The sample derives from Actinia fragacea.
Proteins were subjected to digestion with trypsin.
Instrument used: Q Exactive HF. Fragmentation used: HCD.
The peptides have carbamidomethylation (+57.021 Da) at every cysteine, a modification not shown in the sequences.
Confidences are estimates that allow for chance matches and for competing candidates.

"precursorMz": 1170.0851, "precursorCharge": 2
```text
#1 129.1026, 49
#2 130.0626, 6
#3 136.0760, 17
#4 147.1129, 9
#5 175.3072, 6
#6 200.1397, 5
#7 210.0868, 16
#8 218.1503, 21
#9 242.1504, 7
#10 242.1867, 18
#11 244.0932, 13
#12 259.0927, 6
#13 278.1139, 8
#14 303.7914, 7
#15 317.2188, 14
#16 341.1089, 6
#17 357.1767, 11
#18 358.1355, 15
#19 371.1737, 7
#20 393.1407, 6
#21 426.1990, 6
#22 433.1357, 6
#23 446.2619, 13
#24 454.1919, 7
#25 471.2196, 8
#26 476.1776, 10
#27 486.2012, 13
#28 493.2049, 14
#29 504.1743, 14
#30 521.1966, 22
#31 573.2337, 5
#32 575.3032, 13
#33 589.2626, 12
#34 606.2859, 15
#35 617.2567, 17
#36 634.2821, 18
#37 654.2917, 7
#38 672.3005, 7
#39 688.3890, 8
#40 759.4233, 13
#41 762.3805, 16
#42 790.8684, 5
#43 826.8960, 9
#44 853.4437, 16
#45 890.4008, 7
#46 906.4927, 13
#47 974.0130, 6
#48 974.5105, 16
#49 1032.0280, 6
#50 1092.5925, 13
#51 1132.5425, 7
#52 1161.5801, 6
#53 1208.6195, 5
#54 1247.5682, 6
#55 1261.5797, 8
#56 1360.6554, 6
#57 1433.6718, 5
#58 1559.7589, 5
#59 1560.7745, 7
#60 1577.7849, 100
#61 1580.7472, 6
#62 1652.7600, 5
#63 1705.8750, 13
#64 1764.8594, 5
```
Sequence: YNDGALKPCIDSVFALEEVAK (very high)
Formula: C104H163N25O34S
Intensity explained: 82%
Bond coverage: 15 of 20
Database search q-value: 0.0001
Protein match: Synaptic vesicle membrane protein VAT-1 homolog (LOC116295166, A0A6P8I1L8)
Protein positions: 337-357
Residues the ladder does not order: Y1-N2, G4-A5, P8-I10, S12-V13
Annotation: 129.1026 y1-H2O | 136.0760 imm(Y) | 147.1129 y1 | 200.1397 y2-H2O | 218.1503 y2 | 242.1504 int(GAL) | 242.1867 int(LK) | 244.0932 int(DGA) | 259.0927 int(EE) | 278.1139 b2 | 317.2188 y3 | 357.1767 int(DGAL) | 358.1355 int(NDGA) | 371.1737 int(PCI) | 393.1407 b3 | 433.1357 b4-NH3 | 446.2619 y4 | 476.1776 int(CIDS) | 486.2012 int(PCID) | 493.2049 a5 | 504.1743 b5-NH3 | 521.1966 b5 | 573.2337 int(PCIDS) | 575.3032 y5 | 606.2859 a6 | 617.2567 b6-NH3 | 634.2821 b6 | 672.3005 int(PCIDSV) | 688.3890 y6 | 759.4233 y7 | 762.3805 b7 | 790.8684 b14++ | 853.4437 y15++ | 906.4927 y8 | 974.0130 y18++ | 1092.5925 y10 | 1132.5425 b10 | 1161.5801 p-NH3++ | 1247.5682 b11 | 1433.6718 b13 | 1559.7589 y14-H2O | 1560.7745 y14-NH3 | 1577.7849 y14 | 1580.7472 b14 | 1705.8750 y15 | 1764.8594 b16